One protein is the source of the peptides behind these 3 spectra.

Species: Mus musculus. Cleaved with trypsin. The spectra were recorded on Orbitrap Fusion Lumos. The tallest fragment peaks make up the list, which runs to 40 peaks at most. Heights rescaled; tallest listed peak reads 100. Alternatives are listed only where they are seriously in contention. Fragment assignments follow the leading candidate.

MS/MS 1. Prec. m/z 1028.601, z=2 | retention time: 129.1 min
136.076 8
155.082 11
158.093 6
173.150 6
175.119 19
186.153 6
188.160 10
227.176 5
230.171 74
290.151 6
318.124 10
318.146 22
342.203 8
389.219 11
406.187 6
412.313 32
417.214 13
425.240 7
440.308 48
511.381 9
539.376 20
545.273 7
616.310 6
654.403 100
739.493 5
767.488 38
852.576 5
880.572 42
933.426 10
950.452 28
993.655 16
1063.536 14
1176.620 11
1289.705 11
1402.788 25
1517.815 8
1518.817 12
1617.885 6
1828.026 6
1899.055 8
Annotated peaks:
  175.119 y1
  406.187 y3
  950.452 y8
  1063.536 y9
  1176.620 y10
  1289.705 y11
  1402.788 y12
  1517.815 y13
  440.308 b2
  539.376 b3
  654.403 b4
  767.488 b5
  880.572 b6
  993.655 b7
  158.093 y1-17
  318.124 y2-17
  933.426 y8-17
  412.313 a2
  511.381 a3
  739.493 a5
  852.576 a6
  155.082 int. PG
  227.176 int. IL
  318.146 int. PGY
  342.203 int. DIL
  417.214 int. PGYV
  545.273 int. PGYVQ
  616.310 int. PGYVQA
  136.076 imm Y
  230.171 whole tag
  1518.817 y13 iso1
Proposed peptides:
1) [+229.1629]-PLVDILILPGYVQAC[+57.0215]R | confident, 99%

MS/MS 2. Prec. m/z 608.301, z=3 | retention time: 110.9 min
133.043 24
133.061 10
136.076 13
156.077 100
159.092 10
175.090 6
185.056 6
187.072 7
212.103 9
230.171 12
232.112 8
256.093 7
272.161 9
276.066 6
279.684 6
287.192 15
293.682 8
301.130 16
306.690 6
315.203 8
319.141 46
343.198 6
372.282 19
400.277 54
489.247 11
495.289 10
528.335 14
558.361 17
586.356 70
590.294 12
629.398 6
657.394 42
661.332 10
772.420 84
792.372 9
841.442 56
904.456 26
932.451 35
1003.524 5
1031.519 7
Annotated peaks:
  156.077 y1
  319.141 y2
  489.247 y4
  590.294 y5
  661.332 y6
  792.372 y7
  287.192 b1
  400.277 b2
  586.356 b3
  657.394 b4
  772.420 b5
  932.451 b6
  1031.519 b7
  301.130 y2-18
  372.282 a2
  558.361 a3
  629.398 a4
  904.456 a6
  1003.524 a7
  187.072 int. AD
  272.161 int. TGL
  276.066 int. DC[+57.0215]
  343.198 int. ATGL
  133.043 imm C(cam)
  136.076 imm Y
  159.092 imm W
  230.171 whole tag
Proposed peptides:
1) [+229.1629]-GLWADC[+57.0215]VMATGLYH | confident, 99%

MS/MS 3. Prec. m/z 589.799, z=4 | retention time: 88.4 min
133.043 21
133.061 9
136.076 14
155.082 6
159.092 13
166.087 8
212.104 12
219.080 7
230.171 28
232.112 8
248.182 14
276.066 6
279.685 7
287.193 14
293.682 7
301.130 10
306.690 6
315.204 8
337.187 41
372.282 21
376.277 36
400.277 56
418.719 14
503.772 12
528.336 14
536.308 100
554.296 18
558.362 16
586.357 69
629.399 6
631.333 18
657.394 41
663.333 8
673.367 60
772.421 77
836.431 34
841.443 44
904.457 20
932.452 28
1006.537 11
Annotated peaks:
  376.277 y1
  536.308 y2
  673.367 y3
  337.187 y3(2+)
  836.431 y4
  418.719 y4(2+)
  1006.537 y6
  503.772 y6(2+)
  554.296 y7(2+)
  663.333 y9(2+)
  287.193 b1
  400.277 b2
  586.357 b3
  657.394 b4
  772.421 b5
  932.452 b6
  631.333 y9-64(2+)
  372.282 a2
  558.362 a3
  629.399 a4
  904.457 a6
  219.080 int. M[+15.9949]A
  276.066 int. DC[+57.0215]
  301.130 int. YH
  133.043 imm C(cam)
  136.076 imm Y
  159.092 imm W
  230.171 whole tag
Proposed peptides:
1) [+229.1629]-GLWADC[+57.0215]VM[+15.9949]ATGLYHC[+57.0215]K[+229.1629] | confident, 99%

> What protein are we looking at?
Claudin-11 (Cldn11, Q60771).

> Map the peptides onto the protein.
GLWADCVMATGLYH (51-64), GLWADCVMATGLYHCK (51-66), PLVDILILPGYVQACR (67-82).

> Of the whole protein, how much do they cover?
The sequence coverage is 32 of 207 residues, equal to 15%.